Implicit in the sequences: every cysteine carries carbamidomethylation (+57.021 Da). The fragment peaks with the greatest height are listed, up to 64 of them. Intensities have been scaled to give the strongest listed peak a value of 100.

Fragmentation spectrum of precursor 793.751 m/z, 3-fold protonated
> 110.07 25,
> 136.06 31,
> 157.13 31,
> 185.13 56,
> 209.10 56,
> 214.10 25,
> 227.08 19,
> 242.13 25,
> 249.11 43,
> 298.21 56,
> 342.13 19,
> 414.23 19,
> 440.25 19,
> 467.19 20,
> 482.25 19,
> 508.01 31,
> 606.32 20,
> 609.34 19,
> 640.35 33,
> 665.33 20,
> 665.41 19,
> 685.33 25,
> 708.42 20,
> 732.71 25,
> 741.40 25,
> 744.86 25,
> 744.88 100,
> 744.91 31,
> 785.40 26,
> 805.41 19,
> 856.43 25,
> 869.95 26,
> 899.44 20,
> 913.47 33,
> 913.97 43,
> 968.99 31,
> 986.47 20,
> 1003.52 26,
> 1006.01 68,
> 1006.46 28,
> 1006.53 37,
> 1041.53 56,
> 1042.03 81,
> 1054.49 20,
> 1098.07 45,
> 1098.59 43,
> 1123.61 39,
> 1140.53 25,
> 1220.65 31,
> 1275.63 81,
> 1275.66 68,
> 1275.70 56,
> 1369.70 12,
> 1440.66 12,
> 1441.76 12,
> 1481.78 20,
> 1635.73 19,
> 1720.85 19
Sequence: ALLAGQSGISLIDHFDTSAYATK, good, 90%
Molecular formula: C106H167N27O35 | Bond coverage: 6 of 22 | From protein: 3-oxoacyl-[acyl-carrier-protein] synthase 2 (fabF, P0AAI7) | Organism: Escherichia coli | Measured neutral mass: 2378.231 Da
Peak labels:
> 110.07 25 = ?,
> 136.06 31 = ?,
> 157.13 31 = a2,
> 185.13 56 = b2,
> 209.10 56 = ?,
> 214.10 25 = ?,
> 227.08 19 = ?,
> 242.13 25 = ?,
> 249.11 43 = ?,
> 298.21 56 = b3,
> 342.13 19 = ?,
> 414.23 19 = ?,
> 440.25 19 = ?,
> 467.19 20 = ?,
> 482.25 19 = ?,
> 508.01 31 = ?,
> 606.32 20 = ?,
> 609.34 19 = ?,
> 640.35 33 = ?,
> 665.33 20 = ?,
> 665.41 19 = ?,
> 685.33 25 = ?,
> 708.42 20 = ?,
> 732.71 25 = ?,
> 741.40 25 = ?,
> 744.86 25 = ?,
> 744.88 100 = ?,
> 744.91 31 = ?,
> 785.40 26 = ?,
> 805.41 19 = ?,
> 856.43 25 = ?,
> 869.95 26 = y16^2+,
> 899.44 20 = ?,
> 913.47 33 = ?,
> 913.97 43 = b18^2+,
> 968.99 31 = ?,
> 986.47 20 = ?,
> 1003.52 26 = ?,
> 1006.01 68 = y19^2+,
> 1006.46 28 = ?,
> 1006.53 37 = ?,
> 1041.53 56 = ?,
> 1042.03 81 = ?,
> 1054.49 20 = ?,
> 1098.07 45 = y21^2+,
> 1098.59 43 = ?,
> 1123.61 39 = ?,
> 1140.53 25 = y10,
> 1220.65 31 = ?,
> 1275.63 81 = ?,
> 1275.66 68 = ?,
> 1275.70 56 = ?,
> 1369.70 12 = ?,
> 1440.66 12 = ?,
> 1441.76 12 = ?,
> 1481.78 20 = ?,
> 1635.73 19 = ?,
> 1720.85 19 = y16-H2O

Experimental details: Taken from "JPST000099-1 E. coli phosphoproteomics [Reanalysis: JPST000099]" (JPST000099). The sample derives from Escherichia coli. Recorded for this sample: extract: phosphopeptide enrichment. Proteolysis: trypsin. Instrument: TripleTOF 5600.